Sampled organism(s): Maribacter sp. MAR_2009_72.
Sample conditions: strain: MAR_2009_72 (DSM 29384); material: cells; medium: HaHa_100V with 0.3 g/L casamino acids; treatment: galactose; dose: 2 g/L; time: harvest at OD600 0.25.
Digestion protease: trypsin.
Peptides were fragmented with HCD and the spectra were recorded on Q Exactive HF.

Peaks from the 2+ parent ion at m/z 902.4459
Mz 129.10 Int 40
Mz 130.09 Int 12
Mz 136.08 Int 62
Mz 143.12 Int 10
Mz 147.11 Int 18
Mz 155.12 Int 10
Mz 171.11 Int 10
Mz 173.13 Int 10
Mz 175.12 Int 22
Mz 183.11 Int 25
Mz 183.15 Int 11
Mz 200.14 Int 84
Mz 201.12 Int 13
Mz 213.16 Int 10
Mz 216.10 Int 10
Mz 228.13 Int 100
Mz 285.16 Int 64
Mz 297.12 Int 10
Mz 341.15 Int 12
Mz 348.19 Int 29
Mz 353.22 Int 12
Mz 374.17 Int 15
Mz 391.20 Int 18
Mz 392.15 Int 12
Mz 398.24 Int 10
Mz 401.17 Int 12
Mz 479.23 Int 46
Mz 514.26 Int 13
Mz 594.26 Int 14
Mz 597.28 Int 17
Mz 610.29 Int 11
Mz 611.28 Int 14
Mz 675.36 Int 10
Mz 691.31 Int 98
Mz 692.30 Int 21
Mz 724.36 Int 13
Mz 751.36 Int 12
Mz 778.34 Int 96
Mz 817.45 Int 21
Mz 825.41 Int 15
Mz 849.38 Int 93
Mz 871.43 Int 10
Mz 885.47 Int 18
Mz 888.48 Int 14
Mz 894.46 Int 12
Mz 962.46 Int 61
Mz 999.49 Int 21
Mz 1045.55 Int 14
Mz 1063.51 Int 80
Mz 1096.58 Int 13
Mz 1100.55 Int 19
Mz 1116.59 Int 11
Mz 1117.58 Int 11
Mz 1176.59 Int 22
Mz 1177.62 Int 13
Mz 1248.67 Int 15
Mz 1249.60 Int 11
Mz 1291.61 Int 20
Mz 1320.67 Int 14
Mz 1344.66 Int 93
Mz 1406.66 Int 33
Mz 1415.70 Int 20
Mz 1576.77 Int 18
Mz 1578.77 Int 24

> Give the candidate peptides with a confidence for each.
  NLGLDN[Deamidated]LTLASPDMGGSK	0.95

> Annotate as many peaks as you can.
129.10 y1-H2O, 130.09 y1-NH3, 143.12 internal LG-CO, 147.11 y1, 171.11 internal LG, 200.14 a2, 228.13 b2, 285.16 b3, 348.19 y4, 398.24 b4, 401.17 internal GLDN[Deamidated], 479.23 y5, 594.26 y6, 610.29 b6-H2O, 691.31 y7, 724.36 b7-NH3, 751.36 y15-H2O 2+, 778.34 y8, 825.41 b8-NH3, 849.38 y9, 962.46 y10, 1063.51 y11, 1176.59 y12, 1291.61 y13, 1406.66 y14, 1576.77 y16